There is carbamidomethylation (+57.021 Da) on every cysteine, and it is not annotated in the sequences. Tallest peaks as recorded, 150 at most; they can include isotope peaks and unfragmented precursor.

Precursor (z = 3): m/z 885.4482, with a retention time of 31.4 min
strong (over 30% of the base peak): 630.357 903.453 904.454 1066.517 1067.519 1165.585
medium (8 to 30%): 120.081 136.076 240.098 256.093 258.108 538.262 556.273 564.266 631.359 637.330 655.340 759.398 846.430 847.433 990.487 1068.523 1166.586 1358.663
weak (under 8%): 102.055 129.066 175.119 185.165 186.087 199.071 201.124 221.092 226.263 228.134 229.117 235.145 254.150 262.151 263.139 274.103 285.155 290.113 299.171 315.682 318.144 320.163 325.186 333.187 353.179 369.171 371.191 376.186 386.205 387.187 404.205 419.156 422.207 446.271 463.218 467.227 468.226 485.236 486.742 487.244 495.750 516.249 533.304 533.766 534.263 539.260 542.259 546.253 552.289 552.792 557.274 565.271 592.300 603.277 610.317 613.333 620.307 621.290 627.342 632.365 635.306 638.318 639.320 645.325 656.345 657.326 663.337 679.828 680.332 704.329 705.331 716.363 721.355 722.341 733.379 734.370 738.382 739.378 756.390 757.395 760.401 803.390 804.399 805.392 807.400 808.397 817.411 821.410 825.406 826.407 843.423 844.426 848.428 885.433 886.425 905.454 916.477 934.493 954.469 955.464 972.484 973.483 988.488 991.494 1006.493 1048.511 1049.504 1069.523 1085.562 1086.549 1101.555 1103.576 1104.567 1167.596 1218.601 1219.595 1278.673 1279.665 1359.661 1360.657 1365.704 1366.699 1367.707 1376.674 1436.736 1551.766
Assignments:
mz,ion
175.119,y1
262.151,y2
333.187,y3
446.271,y4
533.304,y5
630.357,y6
315.682,y6(2+)
759.398,y7
846.430,y8
903.453,y9
1066.517,y10
533.766,y10(2+)
1165.585,y11
1278.673,y12
1365.704,y13
1436.736,y14
1551.766,y15
1085.562,y21(2+)
258.108,b2
371.191,b3
485.236,b4
556.273,b5
655.340,b6
756.390,b7
843.423,b8
990.487,b9
1103.576,b10
1218.601,b11
1376.674,b13
613.333,y6-17
1048.511,y10-18
240.098,b2-18
353.179,b3-18
467.227,b4-18
538.262,b5-18
637.330,b6-18
638.318,b6-17
738.382,b7-18
825.406,b8-18
972.484,b9-18
1086.549,b10-17
1358.663,b13-18
102.055,a1
627.342,a6
186.087,internal NA
201.124,internal VT
221.092,internal YG
228.134,internal IN
229.117,internal LD
235.145,internal VY-28
256.093,internal DAS-18
263.139,internal VY
274.103,internal DAS
285.155,internal NAV
299.171,internal INA
320.163,internal VYG
376.186,internal FLD
386.205,internal NAVT
387.187,internal LDAS
463.218,internal SFLD
120.081,F immonium
136.076,Y immonium
468.226,b4-18+i
534.263,y10(2+)+i
539.260,b5-18+i
557.274,b5+i
631.359,y6+i
632.365,y6+2i
639.320,b6-17+i
656.345,b6+i
757.395,b7+i
760.401,y7+i
826.407,b8-18+i
844.426,b8+i
847.433,y8+i
848.428,y8+2i
904.454,y9+i
905.454,y9+2i
973.483,b9-18+i
991.494,b9+i
1067.519,y10+i
1068.523,y10+2i
1069.523,y10+3i
1166.586,y11+i
1167.596,y11+2i
1219.595,b11+i
1279.665,y12+i
1359.661,b13-18+i
1360.657,b13-18+2i
1366.699,y13+i
1367.707,y13+2i
ID: EQINAVTSFLDASLVYGSEPSLASR, probability 0.99
Mods: none
Chemical formula: C116H184N30O41
Share of listed intensity explained: 83%
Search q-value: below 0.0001
Neutral mass: 2653.323 Da
Residues whose order the peaks leave open: E1-Q2

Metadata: Digestion of the proteins employed trypsin. MS used: Orbitrap Exploris 480.